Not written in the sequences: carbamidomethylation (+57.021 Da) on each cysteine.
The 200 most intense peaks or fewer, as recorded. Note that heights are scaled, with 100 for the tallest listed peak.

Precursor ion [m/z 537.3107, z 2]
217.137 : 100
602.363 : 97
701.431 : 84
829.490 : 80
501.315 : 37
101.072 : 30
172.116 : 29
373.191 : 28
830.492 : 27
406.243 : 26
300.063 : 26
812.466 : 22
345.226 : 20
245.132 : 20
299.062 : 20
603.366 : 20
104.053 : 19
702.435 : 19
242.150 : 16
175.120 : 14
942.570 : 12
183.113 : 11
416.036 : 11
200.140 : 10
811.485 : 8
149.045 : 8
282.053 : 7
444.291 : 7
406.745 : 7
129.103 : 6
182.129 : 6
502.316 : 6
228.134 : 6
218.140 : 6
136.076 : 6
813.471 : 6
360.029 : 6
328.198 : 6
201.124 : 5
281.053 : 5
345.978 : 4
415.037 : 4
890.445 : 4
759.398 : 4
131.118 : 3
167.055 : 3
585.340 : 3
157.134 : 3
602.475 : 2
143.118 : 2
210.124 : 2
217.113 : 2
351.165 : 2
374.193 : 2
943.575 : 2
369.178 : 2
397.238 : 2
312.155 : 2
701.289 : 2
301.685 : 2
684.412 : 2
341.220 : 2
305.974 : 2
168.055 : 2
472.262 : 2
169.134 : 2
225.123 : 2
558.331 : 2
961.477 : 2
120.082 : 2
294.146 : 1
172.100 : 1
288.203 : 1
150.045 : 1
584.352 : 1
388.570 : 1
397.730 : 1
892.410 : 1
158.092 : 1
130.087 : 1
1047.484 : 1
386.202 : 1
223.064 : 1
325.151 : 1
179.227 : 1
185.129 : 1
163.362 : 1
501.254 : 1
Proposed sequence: MLQVTGVGLR
Assignment confidence: firm, 99%
Calculated mass: 1072.6063 Da
Bonds covered: 9 of 9
Organism: Clostridioides difficile
Ion assignments: 101.072 imm(Q), 104.053 imm(M), 158.092 y1-NH3, 175.120 y1, 183.113 internal-VT-H2O, 200.140 internal-QV-CO, 201.124 internal-VT, 217.137 a2, 218.140 a2 isotope, 228.134 internal-QV, 242.150 internal-LQ, 245.132 b2, 288.203 y2, 301.685 y6^2+, 328.198 y3-NH3, 341.220 internal-LQV, 345.226 y3, 373.191 b3, 374.193 b3 isotope, 386.202 internal-QVTG, 406.243 y8-H2O^2+, 406.745 y8-H2O^2+ isotope, 444.291 y4, 472.262 b4, 501.315 y5, 502.316 y5 isotope, 584.352 y6-H2O, 585.340 y6-NH3, 602.363 y6, 603.366 y6 isotope, 684.412 y7-NH3, 701.431 y7, 702.435 y7 isotope, 811.485 y8-H2O, 812.466 y8-NH3, 813.471 y8-NH3 isotope, 829.490 y8, 830.492 y8 isotope, 942.570 y9, 943.575 y9 isotope

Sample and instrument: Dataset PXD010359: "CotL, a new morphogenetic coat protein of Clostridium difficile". The biological material was derived from Clostridioides difficile 630. Sample details: strain: 630; material: spores; extract: total spore proteins, urea 8 M. Protease for the digest: trypsin. Which instrument and fragmentation? Q Exactive HF and HCD.